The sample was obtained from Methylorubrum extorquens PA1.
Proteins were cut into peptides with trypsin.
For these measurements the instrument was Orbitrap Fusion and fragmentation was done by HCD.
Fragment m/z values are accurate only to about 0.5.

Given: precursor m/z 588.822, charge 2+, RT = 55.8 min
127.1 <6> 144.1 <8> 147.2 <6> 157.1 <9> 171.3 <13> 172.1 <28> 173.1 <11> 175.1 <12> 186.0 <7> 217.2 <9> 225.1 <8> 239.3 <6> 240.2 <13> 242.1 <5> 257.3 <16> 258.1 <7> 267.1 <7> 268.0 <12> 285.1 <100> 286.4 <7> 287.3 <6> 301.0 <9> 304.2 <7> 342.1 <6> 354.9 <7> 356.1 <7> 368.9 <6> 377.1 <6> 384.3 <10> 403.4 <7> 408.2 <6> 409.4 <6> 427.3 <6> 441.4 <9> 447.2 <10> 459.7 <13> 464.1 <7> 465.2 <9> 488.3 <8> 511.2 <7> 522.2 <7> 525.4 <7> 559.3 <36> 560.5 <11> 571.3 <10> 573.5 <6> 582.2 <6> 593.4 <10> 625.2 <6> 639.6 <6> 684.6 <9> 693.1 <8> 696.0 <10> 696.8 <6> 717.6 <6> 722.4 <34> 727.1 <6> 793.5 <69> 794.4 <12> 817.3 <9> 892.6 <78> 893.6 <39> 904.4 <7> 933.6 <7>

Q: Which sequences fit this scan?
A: NGLVAYAALER
Reliability: very high

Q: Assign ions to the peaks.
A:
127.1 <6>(unassigned) 144.1 <8>(a2+) 147.2 <6>(unassigned) 157.1 <9>(y1-H2O+) 171.3 <13>(unassigned) 172.1 <28>(b2+) 173.1 <11>(unassigned) 175.1 <12>(y1+) 186.0 <7>(unassigned) 217.2 <9>(unassigned) 225.1 <8>(unassigned) 239.3 <6>(unassigned) 240.2 <13>(unassigned) 242.1 <5>(unassigned) 257.3 <16>(a3+) 258.1 <7>(unassigned) 267.1 <7>(unassigned) 268.0 <12>(unassigned) 285.1 <100>(b3+) 286.4 <7>(unassigned) 287.3 <6>(unassigned) 301.0 <9>(unassigned) 304.2 <7>(y2+) 342.1 <6>(unassigned) 354.9 <7>(unassigned) 356.1 <7>(unassigned) 368.9 <6>(unassigned) 377.1 <6>(unassigned) 384.3 <10>(b4+) 403.4 <7>(unassigned) 408.2 <6>(unassigned) 409.4 <6>(unassigned) 427.3 <6>(a5+) 441.4 <9>(unassigned) 447.2 <10>(unassigned) 459.7 <13>(unassigned) 464.1 <7>(unassigned) 465.2 <9>(unassigned) 488.3 <8>(y4+) 511.2 <7>(unassigned) 522.2 <7>(unassigned) 525.4 <7>(unassigned) 559.3 <36>(y5+) 560.5 <11>(y5+ M+1) 571.3 <10>(unassigned) 573.5 <6>(unassigned) 582.2 <6>(unassigned) 593.4 <10>(unassigned) 625.2 <6>(unassigned) 639.6 <6>(unassigned) 684.6 <9>(unassigned) 693.1 <8>(unassigned) 696.0 <10>(unassigned) 696.8 <6>(unassigned) 717.6 <6>(unassigned) 722.4 <34>(y6+) 727.1 <6>(unassigned) 793.5 <69>(y7+) 794.4 <12>(y7+ M+1) 817.3 <9>(unassigned) 892.6 <78>(y8+) 893.6 <39>(y8+ M+1) 904.4 <7>(unassigned) 933.6 <7>(unassigned)

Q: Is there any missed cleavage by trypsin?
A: No, none.

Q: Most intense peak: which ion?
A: m/z 285.1 is labelled b3+, which refers to the first 3 residues (NGL), charge 1+.

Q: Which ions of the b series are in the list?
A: b2, b3 and b4.